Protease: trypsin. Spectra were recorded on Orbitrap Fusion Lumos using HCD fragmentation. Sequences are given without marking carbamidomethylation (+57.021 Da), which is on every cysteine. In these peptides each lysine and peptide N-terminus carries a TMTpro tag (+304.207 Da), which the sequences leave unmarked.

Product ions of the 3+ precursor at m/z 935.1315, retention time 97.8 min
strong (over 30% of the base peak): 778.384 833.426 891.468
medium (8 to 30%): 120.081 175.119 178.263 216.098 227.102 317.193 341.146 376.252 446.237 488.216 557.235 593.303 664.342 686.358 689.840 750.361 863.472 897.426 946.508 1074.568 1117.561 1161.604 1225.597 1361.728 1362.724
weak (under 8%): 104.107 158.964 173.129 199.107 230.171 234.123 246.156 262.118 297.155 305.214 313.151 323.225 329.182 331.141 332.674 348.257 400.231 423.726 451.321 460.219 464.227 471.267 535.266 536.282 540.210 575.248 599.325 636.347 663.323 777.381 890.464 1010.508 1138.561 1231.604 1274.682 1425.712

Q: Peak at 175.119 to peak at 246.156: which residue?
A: Observed difference: 71.037. Matching residue: alanine (A). Residue mass: 71.037.

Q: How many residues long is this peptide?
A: Residue count: 23.

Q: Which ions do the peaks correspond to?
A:
- 175.12: y1 +R
- 246.16: y2 +A
- 317.19: y3 +A
- 464.23: y4 +M[Oxidation]
- 535.27: y5 +A
- 663.32: y6 +Q
- 750.36: y7 +S
- 897.43: y8 +F
- 1010.51: y9 +I
- 1138.56: y10 +Q
- 1225.60: y11 +S
- 1425.71: y13 +SI
- 376.25: b1 +A
- 536.28: b2 +C
- 593.30: b3 +G
- 664.34: b4 +A
- 778.38: b5 +N
- 891.47: b6 +L
- 1117.56: b8 +PE
- 1231.60: b9 +N
- 400.23: y4-CH4SO
- 471.27: y5-CH4SO
- 599.33: y6-CH4SO
- 686.36: y7-CH4SO
- 833.43: y8-CH4SO
- 946.51: y9-CH4SO
- 1074.57: y10-CH4SO
- 1161.60: y11-CH4SO
- 1274.68: y12-CH4SO
- 348.26: a1
- 636.35: a4
- 863.47: a6
- 199.11: int(PE-CO)
- 216.10: int(SQ)
- 227.10: int(PE)
- 234.12: int(NF-CO)
- 262.12: int(NF)
- 329.18: int(ISQ)
- 341.15: int(PEN)
- 488.22: int(PENF)
- 575.25: int(PENFS)
- 120.08: imm. F
- 305.21: whole tag

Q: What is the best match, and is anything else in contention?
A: ACGANLPENFSISQIFSQAM[Oxidation]AAR (prob. 99%)

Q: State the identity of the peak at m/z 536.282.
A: m/z 536.282 corresponds to b2, i.e. the first 2 residues (AC), charge 1+.

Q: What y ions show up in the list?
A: y1, y2, y3, y4, y5, y6, y7, y8, y9, y10, y11 and y13.

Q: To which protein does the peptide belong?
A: Bifunctional epoxide hydrolase 2 (Ephx2, P34914), residues 77 to 99.

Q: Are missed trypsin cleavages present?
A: The peptide contains none.